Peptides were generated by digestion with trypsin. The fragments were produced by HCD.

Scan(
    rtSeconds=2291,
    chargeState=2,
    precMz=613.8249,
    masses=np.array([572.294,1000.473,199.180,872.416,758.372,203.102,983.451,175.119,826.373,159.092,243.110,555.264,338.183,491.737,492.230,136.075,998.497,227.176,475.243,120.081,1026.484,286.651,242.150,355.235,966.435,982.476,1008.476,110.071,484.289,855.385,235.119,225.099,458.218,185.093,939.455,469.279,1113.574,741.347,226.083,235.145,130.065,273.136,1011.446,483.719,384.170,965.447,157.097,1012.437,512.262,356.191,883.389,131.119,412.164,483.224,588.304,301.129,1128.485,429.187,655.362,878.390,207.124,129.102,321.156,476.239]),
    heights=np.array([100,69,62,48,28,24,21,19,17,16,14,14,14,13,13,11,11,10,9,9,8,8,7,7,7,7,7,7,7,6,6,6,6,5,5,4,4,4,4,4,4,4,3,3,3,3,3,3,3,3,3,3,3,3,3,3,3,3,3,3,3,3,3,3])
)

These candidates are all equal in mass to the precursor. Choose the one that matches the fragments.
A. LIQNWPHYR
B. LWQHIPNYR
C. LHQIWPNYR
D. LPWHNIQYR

A, i.e. LIQNWPHYR.

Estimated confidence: near certain
Interpreted peaks:
Imm-H	110.071
Imm-Y	136.075
Imm-W	159.092
y1	175.119
a2	199.180
internal-PH-CO	207.124
b2	227.176
internal-PH	235.119
internal-IQ	242.150
internal-QN	243.110
internal-NW-CO	273.136
y4++	286.651
internal-NW	301.129
y2-NH3	321.156
y2	338.183
b3	355.235
internal-IQN	356.191
internal-QNW	429.187
y3-NH3	458.218
b4	469.279
y3	475.243
y7-NH3++	492.230
y4-NH3	555.264
y4	572.294
b5	655.362
y5-NH3	741.347
y5	758.372
y6-NH3	855.385
y6	872.416
y7-NH3	983.451
y7	1000.473
y8	1113.574